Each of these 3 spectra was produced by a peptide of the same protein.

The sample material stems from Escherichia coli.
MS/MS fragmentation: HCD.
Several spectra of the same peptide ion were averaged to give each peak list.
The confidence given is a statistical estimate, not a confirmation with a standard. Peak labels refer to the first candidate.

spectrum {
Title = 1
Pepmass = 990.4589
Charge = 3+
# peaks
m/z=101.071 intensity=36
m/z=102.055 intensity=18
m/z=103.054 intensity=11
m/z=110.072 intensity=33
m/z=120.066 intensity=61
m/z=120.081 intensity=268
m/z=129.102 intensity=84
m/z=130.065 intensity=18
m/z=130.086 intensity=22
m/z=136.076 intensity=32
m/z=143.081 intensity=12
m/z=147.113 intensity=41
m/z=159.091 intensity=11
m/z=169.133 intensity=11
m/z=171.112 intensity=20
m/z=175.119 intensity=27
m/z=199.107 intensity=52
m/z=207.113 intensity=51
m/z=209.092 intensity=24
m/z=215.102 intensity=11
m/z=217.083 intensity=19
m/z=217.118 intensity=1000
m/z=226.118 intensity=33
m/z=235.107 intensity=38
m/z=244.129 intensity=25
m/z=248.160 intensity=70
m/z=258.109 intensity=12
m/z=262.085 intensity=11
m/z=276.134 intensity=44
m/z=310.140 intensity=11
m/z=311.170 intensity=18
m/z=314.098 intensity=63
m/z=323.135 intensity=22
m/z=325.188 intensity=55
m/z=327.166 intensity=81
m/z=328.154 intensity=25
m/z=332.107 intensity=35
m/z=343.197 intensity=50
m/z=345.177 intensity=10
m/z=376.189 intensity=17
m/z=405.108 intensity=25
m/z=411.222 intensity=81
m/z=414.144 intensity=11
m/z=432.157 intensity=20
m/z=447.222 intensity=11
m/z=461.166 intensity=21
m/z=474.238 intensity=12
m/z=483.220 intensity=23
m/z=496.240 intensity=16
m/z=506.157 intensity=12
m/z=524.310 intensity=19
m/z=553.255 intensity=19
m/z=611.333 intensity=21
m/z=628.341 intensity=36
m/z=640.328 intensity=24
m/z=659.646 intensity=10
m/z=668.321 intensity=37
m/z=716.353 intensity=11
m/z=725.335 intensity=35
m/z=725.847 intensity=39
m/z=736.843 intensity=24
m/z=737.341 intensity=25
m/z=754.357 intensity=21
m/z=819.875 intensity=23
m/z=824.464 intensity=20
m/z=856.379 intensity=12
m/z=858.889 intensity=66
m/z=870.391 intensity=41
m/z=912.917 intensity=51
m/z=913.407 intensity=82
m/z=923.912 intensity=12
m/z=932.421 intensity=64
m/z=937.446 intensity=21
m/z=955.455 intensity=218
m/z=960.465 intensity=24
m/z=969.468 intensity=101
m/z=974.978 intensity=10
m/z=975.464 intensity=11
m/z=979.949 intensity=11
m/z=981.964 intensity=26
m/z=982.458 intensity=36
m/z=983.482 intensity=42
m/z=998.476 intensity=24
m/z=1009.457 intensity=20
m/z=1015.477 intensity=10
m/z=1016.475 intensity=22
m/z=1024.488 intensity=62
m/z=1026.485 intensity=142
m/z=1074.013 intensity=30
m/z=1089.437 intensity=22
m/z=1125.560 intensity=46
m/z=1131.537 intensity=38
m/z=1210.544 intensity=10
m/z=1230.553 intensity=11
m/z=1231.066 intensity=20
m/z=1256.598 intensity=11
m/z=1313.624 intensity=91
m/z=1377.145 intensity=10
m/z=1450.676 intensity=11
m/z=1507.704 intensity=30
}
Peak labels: 120.07 y1; 217.12 y2; 345.18 y3; 143.08 b2; 258.11 b3; 628.34 b6; 824.46 b8; 736.84 b13 2+; 858.89 b15 2+; 932.42 b16 2+; 1024.49 b18 2+; 1074.01 b19 2+; 1131.54 b20 2+; 1377.15 b24 2+; 102.06 y1-H2O; 199.11 y2-H2O; 327.17 y3-H2O; 328.15 y3-NH3; 474.24 y4-H2O; 483.22 b5-NH3; 923.91 b16-NH3 2+; 979.95 b17-H2O 2+; 1015.48 b18-H2O 2+; 1230.55 b22-H2O 2+; 1231.07 b22-NH3 2+; 171.11 AV internal; 207.11 SF-CO internal; 215.10 VD internal; 217.08 ES internal; 226.12 QP internal; 235.11 SF internal; 262.09 TC(+57.02) internal; 276.13 FQ internal; 311.17 PVN internal; 314.10 DES-H2O internal; 332.11 DES internal; 376.19 DFL internal; 405.11 C(+57.02)ED internal; 447.22 DFLA internal; 506.16 TC(+57.02)ED internal; 101.07 imm Q; 120.08 imm F; 159.09 imm W; 737.34 b13 2+ isotope
Peptide call: AADNKKPVNSWTC(+57.02)EDFLAVDESFQPT (confidence 99%)

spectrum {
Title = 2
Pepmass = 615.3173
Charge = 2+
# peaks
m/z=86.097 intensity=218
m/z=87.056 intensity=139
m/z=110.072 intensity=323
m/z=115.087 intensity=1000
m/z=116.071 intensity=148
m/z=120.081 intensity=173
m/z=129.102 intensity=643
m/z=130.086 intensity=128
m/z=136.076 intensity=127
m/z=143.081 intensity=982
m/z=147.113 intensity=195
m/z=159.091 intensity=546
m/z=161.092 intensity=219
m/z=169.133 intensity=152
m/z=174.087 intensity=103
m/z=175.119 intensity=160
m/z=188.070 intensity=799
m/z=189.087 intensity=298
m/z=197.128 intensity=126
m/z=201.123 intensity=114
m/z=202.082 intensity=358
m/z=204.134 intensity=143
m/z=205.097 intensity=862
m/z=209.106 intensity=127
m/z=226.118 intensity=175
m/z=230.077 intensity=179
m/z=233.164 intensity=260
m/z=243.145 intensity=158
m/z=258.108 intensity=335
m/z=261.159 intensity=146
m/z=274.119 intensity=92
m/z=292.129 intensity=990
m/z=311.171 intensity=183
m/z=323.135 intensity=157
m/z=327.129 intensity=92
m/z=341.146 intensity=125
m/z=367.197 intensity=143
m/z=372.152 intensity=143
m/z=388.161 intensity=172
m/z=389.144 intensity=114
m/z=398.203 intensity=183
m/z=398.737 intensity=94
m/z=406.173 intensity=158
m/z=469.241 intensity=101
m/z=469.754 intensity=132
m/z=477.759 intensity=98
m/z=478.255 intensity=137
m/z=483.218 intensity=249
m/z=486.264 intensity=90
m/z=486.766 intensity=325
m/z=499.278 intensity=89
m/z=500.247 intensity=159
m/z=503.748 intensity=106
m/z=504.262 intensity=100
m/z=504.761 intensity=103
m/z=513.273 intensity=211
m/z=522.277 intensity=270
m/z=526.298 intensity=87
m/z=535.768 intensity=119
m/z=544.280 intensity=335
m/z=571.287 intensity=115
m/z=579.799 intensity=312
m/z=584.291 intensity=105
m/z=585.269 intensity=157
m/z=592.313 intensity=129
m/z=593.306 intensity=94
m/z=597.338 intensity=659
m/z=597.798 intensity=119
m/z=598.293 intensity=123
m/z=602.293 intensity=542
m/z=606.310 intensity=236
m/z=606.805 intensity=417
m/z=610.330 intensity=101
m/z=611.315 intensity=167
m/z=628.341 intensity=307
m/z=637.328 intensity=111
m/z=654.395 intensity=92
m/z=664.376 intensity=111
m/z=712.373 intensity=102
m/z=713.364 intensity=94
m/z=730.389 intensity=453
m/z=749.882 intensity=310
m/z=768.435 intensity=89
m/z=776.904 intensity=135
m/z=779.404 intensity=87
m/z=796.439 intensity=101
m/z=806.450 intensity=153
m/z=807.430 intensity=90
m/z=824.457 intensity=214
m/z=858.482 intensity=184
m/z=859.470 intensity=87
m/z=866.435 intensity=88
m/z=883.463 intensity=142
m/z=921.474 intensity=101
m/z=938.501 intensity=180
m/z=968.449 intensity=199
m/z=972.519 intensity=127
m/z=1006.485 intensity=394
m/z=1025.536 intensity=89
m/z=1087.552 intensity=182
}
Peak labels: 205.10 y1; 292.13 y2; 406.17 y3; 602.29 y5; 730.39 y6; 858.48 y7; 972.52 y8; 486.77 y8 2+; 1087.55 y9; 544.28 y9 2+; 579.80 y10 2+; 143.08 b2; 258.11 b3; 372.15 b4; 500.25 b5; 628.34 b6; 824.46 b8; 938.50 b9; 469.75 b9 2+; 1025.54 b10; 513.27 b10 2+; 274.12 y2-H2O; 388.16 y3-H2O; 389.14 y3-NH3; 585.27 y5-NH3; 712.37 y6-H2O; 713.36 y6-NH3; 477.76 y8-H2O 2+; 478.26 y8-NH3 2+; 535.77 y9-NH3 2+; 571.29 y10-NH3 2+; 483.22 b5-NH3; 610.33 b6-H2O; 611.32 b6-NH3; 806.45 b8-H2O; 807.43 b8-NH3; 921.47 b9-NH3; 504.26 b10-H2O 2+; 504.76 b10-NH3 2+; 115.09 a2; 606.31 precursor-H2O 2+; 606.81 precursor-NH3 2+; 169.13 PV-CO internal; 174.09 NS-CO internal; 197.13 PV internal; 202.08 NS internal; 230.08 DN internal; 243.15 NK internal; 311.17 PVN internal; 398.20 PVNS internal; 486.26 DNKK internal; 87.06 imm N; 159.09 imm W
Peptide call: AADNKKPVNSW (confidence 99%)

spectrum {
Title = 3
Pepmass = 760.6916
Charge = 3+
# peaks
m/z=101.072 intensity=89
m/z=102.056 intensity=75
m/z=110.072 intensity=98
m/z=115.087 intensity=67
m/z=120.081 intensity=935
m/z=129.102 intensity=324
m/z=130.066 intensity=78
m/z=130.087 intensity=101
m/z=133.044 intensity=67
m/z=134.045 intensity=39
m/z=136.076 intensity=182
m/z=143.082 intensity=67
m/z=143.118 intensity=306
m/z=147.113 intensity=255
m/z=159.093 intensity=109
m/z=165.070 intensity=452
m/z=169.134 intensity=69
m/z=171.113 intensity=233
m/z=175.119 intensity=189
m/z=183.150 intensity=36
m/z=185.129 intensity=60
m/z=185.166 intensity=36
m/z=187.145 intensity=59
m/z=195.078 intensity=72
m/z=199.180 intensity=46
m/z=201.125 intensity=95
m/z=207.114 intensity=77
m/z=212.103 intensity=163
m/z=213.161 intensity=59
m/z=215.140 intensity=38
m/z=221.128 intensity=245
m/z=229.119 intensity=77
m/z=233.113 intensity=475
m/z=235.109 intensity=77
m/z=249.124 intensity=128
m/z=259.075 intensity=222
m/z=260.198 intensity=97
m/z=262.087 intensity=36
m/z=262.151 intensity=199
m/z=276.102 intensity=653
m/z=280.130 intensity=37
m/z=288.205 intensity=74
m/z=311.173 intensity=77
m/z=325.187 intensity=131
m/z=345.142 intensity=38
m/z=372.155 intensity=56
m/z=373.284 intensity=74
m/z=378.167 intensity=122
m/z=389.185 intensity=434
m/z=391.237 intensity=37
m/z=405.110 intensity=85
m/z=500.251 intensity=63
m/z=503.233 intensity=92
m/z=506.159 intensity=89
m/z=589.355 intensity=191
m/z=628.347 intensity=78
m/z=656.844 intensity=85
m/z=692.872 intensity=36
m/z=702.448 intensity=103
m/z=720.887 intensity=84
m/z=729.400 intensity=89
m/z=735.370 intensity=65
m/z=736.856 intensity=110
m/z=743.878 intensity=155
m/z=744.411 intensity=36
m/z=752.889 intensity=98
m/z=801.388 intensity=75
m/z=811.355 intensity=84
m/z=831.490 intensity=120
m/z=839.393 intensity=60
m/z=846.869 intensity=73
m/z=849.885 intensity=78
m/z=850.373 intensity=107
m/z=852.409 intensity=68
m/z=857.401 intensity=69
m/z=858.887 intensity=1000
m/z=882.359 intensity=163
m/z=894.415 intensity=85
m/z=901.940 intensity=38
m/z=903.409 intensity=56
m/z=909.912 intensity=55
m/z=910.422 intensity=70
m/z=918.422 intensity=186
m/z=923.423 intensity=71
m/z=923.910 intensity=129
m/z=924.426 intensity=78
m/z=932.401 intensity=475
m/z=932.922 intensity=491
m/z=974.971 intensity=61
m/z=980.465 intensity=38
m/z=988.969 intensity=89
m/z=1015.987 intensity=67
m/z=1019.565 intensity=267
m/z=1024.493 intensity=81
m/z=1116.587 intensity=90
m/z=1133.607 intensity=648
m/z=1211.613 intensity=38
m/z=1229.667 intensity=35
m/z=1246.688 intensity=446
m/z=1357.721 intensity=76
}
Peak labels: 134.05 y1; 233.11 y2; 143.08 b2; 372.16 b4; 500.25 b5; 628.35 b6; 1211.61 b11; 656.84 b12 2+; 736.86 b13 2+; 801.39 b14 2+; 858.89 b15 2+; 988.97 b17 2+; 1024.49 b18 2+; 849.89 b15-H2O 2+; 850.37 b15-NH3 2+; 923.42 b16-H2O 2+; 923.91 b16-NH3 2+; 980.47 b17-NH3 2+; 1015.99 b18-NH3 2+; 115.09 a2; 311.17 PVN internal; 405.11 C(+57.02)ED internal; 506.16 TC(+57.02)ED internal; 102.06 imm E; 120.08 imm F; 133.04 imm C(cam); 159.09 imm W; 924.43 b16-NH3 2+ isotope
Peptide call: AADNKKPVNSWTC(+57.02)EDFLAVD (confidence 99%)

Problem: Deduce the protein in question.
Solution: Acid stress chaperone HdeA (hdeA, P0AES9).

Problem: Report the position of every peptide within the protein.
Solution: AADNKKPVNSW (27-37), AADNKKPVNSWTCEDFLAVD (27-46), AADNKKPVNSWTCEDFLAVDESFQPT (27-52).

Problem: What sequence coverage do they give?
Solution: 24% of the sequence (26 out of 110 residues).